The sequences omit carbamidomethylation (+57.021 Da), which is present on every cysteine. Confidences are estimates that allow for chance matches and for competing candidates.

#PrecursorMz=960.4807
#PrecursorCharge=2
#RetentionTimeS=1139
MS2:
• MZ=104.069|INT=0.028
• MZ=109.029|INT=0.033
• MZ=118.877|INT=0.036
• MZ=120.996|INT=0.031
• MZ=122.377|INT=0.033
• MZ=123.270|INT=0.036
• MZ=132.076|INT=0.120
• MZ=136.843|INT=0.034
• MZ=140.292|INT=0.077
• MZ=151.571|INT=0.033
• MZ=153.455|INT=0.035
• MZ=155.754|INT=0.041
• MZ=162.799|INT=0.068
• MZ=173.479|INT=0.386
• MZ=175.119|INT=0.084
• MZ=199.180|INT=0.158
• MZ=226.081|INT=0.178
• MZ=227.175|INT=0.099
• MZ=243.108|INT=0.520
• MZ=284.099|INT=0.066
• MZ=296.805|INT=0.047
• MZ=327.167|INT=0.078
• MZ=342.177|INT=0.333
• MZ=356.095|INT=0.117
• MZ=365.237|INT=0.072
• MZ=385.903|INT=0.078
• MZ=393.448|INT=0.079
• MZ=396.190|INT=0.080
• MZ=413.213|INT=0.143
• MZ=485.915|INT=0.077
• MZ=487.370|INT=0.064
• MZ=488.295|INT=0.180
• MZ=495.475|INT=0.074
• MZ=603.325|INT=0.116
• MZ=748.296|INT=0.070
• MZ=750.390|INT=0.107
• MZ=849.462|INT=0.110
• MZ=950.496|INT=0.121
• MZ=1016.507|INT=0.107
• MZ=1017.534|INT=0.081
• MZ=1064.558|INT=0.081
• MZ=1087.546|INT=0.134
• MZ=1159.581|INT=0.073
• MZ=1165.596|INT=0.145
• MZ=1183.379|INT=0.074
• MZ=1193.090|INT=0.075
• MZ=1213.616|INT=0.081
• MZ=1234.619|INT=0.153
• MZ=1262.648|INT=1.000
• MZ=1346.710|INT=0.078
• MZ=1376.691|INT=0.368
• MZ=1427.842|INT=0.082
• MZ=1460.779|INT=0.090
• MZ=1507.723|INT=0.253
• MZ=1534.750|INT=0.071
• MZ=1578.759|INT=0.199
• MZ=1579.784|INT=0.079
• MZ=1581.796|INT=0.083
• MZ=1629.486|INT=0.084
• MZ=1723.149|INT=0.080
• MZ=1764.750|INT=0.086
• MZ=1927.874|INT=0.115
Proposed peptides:
1. NQVAMNPTNTVFDAK[+114.0429]R - 90%
Modifications: a diglycine remnant of ubiquitin on K15; Elemental formula: C80H130N26O27S; Calculated monoisotopic mass: 1918.9319 Da; Share of listed intensity explained: 52%; Backbone bonds with an ion: 13 of 15; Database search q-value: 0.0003; Residues the ladder does not order: N1-Q2, A14-K15
Identified fragments: 175.119 y1 | 226.081 b2-NH3 | 243.108 b2 | 342.177 b3 | 396.190 b4-NH3 | 413.213 b4 | 488.295 y3 | 603.325 y4 | 750.390 y5 | 849.462 y6 | 950.496 y7 | 1064.558 y8 | 1165.596 y9 | 1262.648 y10 | 1376.691 y11 | 1507.723 y12 | 1578.759 y13

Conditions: Taxon: Mus musculus. Sample conditions: material: liver tissue; health: normal tissue. Protease used: trypsin. Fragmentation: HCD; instrument: Orbitrap Fusion.